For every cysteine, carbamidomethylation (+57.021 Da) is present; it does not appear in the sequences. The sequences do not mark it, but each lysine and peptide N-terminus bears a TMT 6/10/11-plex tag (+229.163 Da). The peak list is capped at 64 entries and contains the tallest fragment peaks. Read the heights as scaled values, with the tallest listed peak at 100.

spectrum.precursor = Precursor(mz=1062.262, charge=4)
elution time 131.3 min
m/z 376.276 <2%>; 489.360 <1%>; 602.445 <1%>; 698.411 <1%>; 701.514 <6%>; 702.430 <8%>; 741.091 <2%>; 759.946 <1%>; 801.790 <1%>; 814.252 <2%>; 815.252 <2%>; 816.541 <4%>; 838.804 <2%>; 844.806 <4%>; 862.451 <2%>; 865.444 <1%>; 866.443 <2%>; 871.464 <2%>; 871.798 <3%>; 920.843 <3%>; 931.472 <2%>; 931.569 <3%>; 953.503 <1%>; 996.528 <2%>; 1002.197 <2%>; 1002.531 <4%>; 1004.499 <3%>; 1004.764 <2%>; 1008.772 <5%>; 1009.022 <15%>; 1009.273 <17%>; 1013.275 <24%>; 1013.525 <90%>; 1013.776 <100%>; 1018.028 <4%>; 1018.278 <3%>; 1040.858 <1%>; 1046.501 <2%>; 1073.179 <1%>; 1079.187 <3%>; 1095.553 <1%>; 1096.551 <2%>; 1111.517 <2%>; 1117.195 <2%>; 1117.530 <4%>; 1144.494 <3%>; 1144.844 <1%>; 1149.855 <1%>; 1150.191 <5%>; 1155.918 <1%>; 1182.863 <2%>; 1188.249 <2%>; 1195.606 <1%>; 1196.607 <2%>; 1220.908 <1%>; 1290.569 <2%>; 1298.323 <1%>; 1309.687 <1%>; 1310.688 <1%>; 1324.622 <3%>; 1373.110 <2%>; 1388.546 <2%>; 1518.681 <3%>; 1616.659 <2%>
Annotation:
376.28,y1 +K
489.36,y2 +I
602.45,y3 +L
701.51,y4 +V
816.54,y5 +D
931.57,y6 +D
702.43,y8++ +KD
759.95,y9++ +D
741.09,y13+++
953.50,y18+++
1220.91,y24+++
862.45,b5
1388.55,b9
1616.66,b11 +ID
931.47,b6-H3PO4
1046.50,b7-H3PO4
1290.57,b9-H3PO4
1518.68,b11-H3PO4
1373.11,b19-H3PO4++
Plausible peptides: {"LNEFES(+79.97)DEDIDELS(+79.97)ESKEDKDDDVLIK": "45%", "LNEFES(+79.97)DEDIDELSES(+79.97)KEDKDDDVLIK": "45%"}
The site of the modification is ambiguous.

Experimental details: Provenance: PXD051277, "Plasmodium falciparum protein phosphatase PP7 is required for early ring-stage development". Sampled organism(s): Plasmodium falciparum 3D7. Saponin-lysed schizont pellets, urea lysis, LysC/trypsin digestion, TMT10plex labelling and pooling, SMOAC (TiO2 then Fe-NTA) phosphopeptide enrichment, basic reversed-phase fractionation; Orbitrap Eclipse with HCD MS2 or SPS-MS3 acquisition. Conditions of this sample: strain: 3D7 DiCre PP7-HA:loxP; material: schizonts (saponin-lysed parasite pellet); medium: RPMI 1640 with Albumax II in human erythrocytes; extract: SMOAC phosphopeptide enrichment, basic reversed-phase fractionation; tmt channels: vehicle (DMSO) vs rapamycin-induced PP7 disruption, 5 each; fraction: fraction 4. Cleavage enzyme: trypsin. The mass spectrometer used was Orbitrap Eclipse, with CID as the fragmentation method.